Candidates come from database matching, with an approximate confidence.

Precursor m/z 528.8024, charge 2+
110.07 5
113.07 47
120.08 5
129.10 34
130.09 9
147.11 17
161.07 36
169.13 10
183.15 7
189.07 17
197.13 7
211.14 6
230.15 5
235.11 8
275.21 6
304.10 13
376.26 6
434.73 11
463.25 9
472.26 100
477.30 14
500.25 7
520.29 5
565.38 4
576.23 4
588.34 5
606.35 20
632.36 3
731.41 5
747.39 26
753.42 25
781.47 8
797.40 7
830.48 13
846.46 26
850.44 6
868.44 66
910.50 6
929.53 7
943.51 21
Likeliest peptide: IPVDDEKLK [50%]; else LPVDDEKLK [50%]
The I/L forms fit the peaks equally well.
Precursor neutral mass: 1055.590 Da
Explained peaks (first sequence): 129.10 (y_1-H2O), 130.09 (y_1-NH3), 147.11 (y_1), 183.15 (a_2), 211.14 (b_2), 463.25 (y_8-H2O++), 472.26 (y_8++), 520.29 (prec-NH3++), 632.36 (y_5), 747.39 (y_6), 797.40 (b_7), 846.46 (y_7), 910.50 (b_8), 943.51 (y_8)
Probable second peptide in the scan: GMDFETTKK, 2+, precursor 528.76. Ions: 189.07 (b_2), 275.21 (y_2), 304.10 (b_3), 376.26 (y_3), 477.30 (y_4), 606.35 (y_5), 753.42 (y_6), 868.44 (y_7)

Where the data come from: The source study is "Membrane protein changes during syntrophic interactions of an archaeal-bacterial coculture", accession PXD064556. Species listed for the study: Nitratidesulfovibrio vulgaris str. Hildenborough and Methanococcus maripaludis S2. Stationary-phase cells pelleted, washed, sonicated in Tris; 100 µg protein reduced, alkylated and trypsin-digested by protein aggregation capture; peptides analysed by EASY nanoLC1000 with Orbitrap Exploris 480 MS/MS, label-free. The sample: treatment: monoculture; material: whole cells; medium: CCMA medium, anaerobic, 37 °C; time: stationary phase. Proteolytic enzyme: trypsin. Acquired on Orbitrap Exploris 480 with HCD.